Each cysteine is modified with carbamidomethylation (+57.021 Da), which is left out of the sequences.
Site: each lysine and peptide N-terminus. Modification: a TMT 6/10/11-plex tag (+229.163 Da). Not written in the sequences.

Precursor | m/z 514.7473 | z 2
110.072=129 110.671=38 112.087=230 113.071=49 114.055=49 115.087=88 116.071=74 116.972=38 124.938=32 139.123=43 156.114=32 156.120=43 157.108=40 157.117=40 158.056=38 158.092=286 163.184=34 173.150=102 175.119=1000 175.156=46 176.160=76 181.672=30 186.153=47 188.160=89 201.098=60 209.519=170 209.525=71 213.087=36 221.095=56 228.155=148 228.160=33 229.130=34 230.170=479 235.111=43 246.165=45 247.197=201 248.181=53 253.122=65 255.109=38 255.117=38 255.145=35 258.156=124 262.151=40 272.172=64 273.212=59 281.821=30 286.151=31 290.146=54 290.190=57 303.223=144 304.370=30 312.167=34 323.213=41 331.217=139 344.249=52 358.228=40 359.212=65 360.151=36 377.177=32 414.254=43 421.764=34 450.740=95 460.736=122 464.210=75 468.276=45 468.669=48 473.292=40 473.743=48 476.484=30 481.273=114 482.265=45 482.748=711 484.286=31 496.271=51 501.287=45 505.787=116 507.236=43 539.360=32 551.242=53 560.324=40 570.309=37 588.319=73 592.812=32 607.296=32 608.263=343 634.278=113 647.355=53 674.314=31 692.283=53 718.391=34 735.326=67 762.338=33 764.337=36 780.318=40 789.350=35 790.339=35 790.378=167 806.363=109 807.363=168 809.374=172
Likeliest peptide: TM[Oxidation]SSSDR (confidence 99%)
Modified residues: oxidation on M2
Cleavages seen: 6 of 6
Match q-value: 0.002
Protein match: Transcription initiation factor IIB (GTF2B, Q00403)
Residues whose order the peaks leave open: none
Ion assignments: 112.087 immonium R-NH3, 157.108 y1-H2O, 158.092 y1-NH3, 175.119 y1, 230.170 intact tag, 290.146 y2, 303.223 a1, 331.217 b1, 360.151 y3-NH3, 377.177 y3, 414.254 b2-CH4SO, 464.210 y4, 482.748 prec-CH4SO++, 501.287 b3-CH4SO, 551.242 y5, 588.319 b4-CH4SO, 634.278 y6-CH4SO, 790.378 b6-CH4SO

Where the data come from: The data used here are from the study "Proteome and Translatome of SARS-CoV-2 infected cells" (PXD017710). Organism(s): Homo sapiens. Digestion protease: trypsin. Acquisition: HCD on Q Exactive HF.